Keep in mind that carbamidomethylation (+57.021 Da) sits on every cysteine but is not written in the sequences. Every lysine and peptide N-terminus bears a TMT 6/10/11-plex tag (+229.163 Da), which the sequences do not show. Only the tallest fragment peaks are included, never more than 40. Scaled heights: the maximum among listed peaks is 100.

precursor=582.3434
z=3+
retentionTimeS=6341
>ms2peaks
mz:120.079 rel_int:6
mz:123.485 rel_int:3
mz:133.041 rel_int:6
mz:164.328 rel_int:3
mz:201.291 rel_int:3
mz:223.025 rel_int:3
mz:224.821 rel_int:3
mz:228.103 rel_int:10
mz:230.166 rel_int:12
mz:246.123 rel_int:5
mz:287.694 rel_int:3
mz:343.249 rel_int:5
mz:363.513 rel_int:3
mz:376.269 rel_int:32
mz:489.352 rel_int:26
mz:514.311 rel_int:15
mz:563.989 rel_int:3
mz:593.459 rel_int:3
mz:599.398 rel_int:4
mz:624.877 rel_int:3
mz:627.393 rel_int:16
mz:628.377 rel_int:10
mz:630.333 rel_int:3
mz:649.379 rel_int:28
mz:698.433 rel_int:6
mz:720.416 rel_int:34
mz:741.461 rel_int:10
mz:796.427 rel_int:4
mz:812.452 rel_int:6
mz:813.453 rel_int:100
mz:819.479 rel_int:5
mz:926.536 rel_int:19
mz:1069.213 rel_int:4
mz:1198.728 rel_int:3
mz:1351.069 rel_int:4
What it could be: {"LNGLADLVACIK": "high, 99%"}
PTMs: only the fixed ones
Formula: C72[13C]8H139N17[15N]2O21S
Calculated mass: 1744.0323 Da
Precursor mass error: -13.7 ppm
Explained intensity: 77%
Bond coverage: 10 of 11
Protein: Prolyl endopeptidase-like (Prepl, Q8C167)
Residues: 527-538
Explained peaks: 133.04 [immonium C(cam)] | 230.17 [tag ion] | 343.25 [b1] | 376.27 [y1] | 489.35 [y2] | 514.31 [b3] | 599.40 [a4] | 627.39 [b4] | 649.38 [y3] | 698.43 [b5] | 720.42 [y4] | 796.43 [b6-NH3] | 813.45 [b6] | 819.48 [y5] | 926.54 [b7]

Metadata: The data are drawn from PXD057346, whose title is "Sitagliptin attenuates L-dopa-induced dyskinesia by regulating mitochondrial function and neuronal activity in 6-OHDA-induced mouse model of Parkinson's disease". Organism: Mus musculus. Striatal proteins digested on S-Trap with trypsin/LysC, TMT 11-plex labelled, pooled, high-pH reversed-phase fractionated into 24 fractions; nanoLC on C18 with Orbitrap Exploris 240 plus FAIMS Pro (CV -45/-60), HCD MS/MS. The sample: run type: fraction series; material: striatum; mixed conditions: vehicle + L-dopa and sitagliptin + L-dopa; fraction: fraction 05. Peptides were produced with trypsin as the protease. Peptides were fragmented with HCD and the spectra were recorded on Orbitrap Exploris 240.